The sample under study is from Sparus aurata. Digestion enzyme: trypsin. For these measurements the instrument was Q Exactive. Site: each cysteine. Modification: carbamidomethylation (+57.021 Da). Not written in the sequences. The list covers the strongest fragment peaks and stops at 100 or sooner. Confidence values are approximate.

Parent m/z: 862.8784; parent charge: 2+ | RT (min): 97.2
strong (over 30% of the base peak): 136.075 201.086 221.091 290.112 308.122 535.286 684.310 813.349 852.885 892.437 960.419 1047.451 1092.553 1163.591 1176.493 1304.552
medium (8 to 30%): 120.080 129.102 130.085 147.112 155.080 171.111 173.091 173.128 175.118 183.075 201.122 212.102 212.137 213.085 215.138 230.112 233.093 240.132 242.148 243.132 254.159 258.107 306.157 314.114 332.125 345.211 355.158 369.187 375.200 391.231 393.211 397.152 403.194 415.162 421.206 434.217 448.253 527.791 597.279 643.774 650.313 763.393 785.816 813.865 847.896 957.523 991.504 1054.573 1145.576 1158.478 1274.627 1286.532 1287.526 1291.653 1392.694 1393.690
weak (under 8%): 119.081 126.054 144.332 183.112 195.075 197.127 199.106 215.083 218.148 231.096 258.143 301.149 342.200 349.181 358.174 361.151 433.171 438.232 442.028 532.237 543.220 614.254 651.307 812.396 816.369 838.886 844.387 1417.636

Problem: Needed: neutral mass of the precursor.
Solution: (m/z − 1.00728) × 2 = 1723.742 Da.

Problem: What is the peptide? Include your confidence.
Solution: YGSLQESFESYQMR
How sure: 90%

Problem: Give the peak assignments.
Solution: [(1047.451, "y8"), (1176.493, "y9"), (308.122, "b3"), (1304.552, "y10"), (136.075, "immonium Y"), (684.310, "y5"), (960.419, "y7"), (813.349, "y6"), (221.091, "b2"), (290.112, "b3-H2O"), (1287.526, "y10-NH3"), (175.118, "y1"), (230.112, "internal-QE-CO"), (173.128, "internal-SL-CO"), (120.080, "immonium F"), (258.107, "internal-QE"), (597.279, "y4"), (434.217, "y3"), (201.122, "internal-SL"), (393.211, "a4"), (306.157, "y2"), (643.774, "y10-H2O^2"), (403.194, "b4-H2O"), (1158.478, "y9-H2O"), (242.148, "internal-LQ"), (421.206, "b4"), (1286.532, "y10-H2O"), (240.132, "internal-GSL-H2O"), (183.112, "internal-SL-H2O"), (258.143, "internal-GSL"), (532.237, "b5-NH3"), (1417.636, "y11")]

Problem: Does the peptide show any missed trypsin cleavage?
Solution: None present.